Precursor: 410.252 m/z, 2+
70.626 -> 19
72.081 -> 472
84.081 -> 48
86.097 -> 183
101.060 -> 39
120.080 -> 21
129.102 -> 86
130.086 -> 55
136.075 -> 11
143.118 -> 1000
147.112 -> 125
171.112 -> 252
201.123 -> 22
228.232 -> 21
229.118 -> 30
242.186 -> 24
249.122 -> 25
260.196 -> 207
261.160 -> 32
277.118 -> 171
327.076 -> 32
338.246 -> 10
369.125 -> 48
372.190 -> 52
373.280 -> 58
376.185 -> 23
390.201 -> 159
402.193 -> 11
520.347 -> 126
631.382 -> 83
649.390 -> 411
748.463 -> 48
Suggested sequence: AVEFLLK
Chance of being right: 0.99
Protein: chitinase (SAMN05444388_102313, A0A1M5IZ07) | Residues: 234-240 | Neutral mass: 818.489 Da | Order taken from the database: none
Annotated peaks:
70.626 -> 19 <n/a>
72.081 -> 472 <V immonium>
84.081 -> 48 <K-NH3 immonium>
86.097 -> 183 <L/I immonium>
101.060 -> 39 <n/a>
120.080 -> 21 <F immonium>
129.102 -> 86 <y1-H2O+>
130.086 -> 55 <y1-NH3+>
136.075 -> 11 <n/a>
143.118 -> 1000 <a2+>
147.112 -> 125 <y1+>
171.112 -> 252 <b2+>
201.123 -> 22 <int(VE-CO)>
228.232 -> 21 <n/a>
229.118 -> 30 <int(VE)>
242.186 -> 24 <y2-H2O+>
249.122 -> 25 <int(EF-CO)>
260.196 -> 207 <y2+>
261.160 -> 32 <int(FL)>
277.118 -> 171 <int(EF)>
327.076 -> 32 <n/a>
338.246 -> 10 <n/a>
369.125 -> 48 <n/a>
372.190 -> 52 <int(EFL-H2O)>
373.280 -> 58 <y3+>
376.185 -> 23 <int(VEF)>
390.201 -> 159 <int(EFL)>
402.193 -> 11 <n/a>
520.347 -> 126 <y4+>
631.382 -> 83 <y5-H2O+>
649.390 -> 411 <y5+>
748.463 -> 48 <y6+>

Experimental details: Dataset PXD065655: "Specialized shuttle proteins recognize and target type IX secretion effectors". organism=Flavobacterium johnsoniae. Sample conditions: strain: CJ1827 (streptomycin-resistant derivative of ATCC 17061); material: cell lysate; medium: Casitone Yeast Extract (CYE); extract: anti-GFP co-immunoprecipitation after DSSO cross-linking. Enzyme: trypsin. Acquisition was done on Q Exactive Plus. The software merged each recognised isotope cluster into one peak at charge 1.